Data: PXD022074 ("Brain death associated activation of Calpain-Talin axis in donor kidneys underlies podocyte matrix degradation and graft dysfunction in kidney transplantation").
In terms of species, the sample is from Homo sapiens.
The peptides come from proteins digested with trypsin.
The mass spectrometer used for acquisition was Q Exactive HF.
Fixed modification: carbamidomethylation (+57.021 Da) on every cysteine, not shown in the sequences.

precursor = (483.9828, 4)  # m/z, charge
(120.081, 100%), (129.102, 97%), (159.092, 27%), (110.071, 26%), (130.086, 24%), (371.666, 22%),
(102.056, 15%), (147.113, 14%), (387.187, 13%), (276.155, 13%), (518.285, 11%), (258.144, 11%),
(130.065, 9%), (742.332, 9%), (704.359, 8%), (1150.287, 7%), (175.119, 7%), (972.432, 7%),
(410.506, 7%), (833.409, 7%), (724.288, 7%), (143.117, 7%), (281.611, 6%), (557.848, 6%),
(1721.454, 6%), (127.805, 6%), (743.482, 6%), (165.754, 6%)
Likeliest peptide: FHRDADETKEWIEEK
Certainty: high
Alternative assignments: nothing close
Formula: C85H125N23O29; Explained intensity: 83%; Bond coverage: 7 of 14; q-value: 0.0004; Protein match: Spectrin alpha chain, non-erythrocytic 1 (SPTAN1, Q13813); Residues: 1238-1252; Species: Homo sapiens; Residues whose order the peaks leave open: F1-D6, E7-T8, I12-E13
Annotated peaks:
| m/z | ion |
|---|---|
| 147.113 | y1 |
| 276.155 | y2 |
| 518.285 | y4 |
| 704.359 | y5 |
| 833.409 | y6 |
| 742.332 | b6 |
| 371.666 | b6 2+ |
| 972.432 | b8 |
| 129.102 | y1-H2O |
| 130.086 | y1-NH3 |
| 258.144 | y2-H2O |
| 387.187 | y3-H2O |
| 102.056 | E immonium |
| 110.071 | H immonium |
| 120.081 | F immonium |
| 159.092 | W immonium |